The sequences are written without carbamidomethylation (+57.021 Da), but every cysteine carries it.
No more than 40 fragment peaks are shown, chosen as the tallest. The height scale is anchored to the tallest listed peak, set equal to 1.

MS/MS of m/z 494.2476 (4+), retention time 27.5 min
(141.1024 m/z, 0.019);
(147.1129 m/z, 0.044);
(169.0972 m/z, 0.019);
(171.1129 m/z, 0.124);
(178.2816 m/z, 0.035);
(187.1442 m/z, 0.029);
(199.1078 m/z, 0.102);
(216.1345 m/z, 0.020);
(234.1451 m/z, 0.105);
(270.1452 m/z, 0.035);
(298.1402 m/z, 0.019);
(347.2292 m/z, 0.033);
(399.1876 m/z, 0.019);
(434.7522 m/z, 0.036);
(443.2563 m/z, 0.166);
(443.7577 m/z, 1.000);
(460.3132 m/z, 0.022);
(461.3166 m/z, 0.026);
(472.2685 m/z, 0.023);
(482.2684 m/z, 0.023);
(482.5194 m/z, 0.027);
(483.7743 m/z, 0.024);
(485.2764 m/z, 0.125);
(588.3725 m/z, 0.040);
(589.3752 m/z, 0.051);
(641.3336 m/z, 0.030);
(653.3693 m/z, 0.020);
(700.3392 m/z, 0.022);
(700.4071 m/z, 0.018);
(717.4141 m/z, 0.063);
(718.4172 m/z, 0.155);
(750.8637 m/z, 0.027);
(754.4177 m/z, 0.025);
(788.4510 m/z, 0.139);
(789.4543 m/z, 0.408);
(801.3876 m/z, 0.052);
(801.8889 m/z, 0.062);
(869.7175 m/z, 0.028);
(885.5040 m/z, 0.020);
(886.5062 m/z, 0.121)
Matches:
  TGTITTFEHAHNMRVMK - 90%
Modifications: none
Elemental formula: C84H136N26O25S2
Precursor mass error: +0.1 ppm
Backbone bonds with an ion: 4 of 16
Precursor neutral mass: 1972.961 Da
Residues whose order the peaks leave open: T1-I4, F7-M16
Peak annotations: 801.8889 -> y13^2+ M+1; 801.3876 -> y13^2+; 147.1129 -> y1; 750.8637 -> y12^2+; 700.3392 -> y11^2+
Likely interfering peptide: TPAEQLLSK (2+, m/z 493.78): 199.1078 -> b2; 234.1451 -> y2; 270.1452 -> b3; 347.2292 -> y3; 399.1876 -> b4; 460.3132 -> y4; 588.3725 -> y5; 717.4141 -> y6; 788.4510 -> y7; 885.5040 -> y8

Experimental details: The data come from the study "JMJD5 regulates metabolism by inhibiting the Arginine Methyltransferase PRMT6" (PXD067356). The study covers Homo sapiens and Mus musculus. The sample: genotype: JMJD5 wild type. Protease for the digest: trypsin. Acquisition: HCD on Orbitrap Fusion Lumos.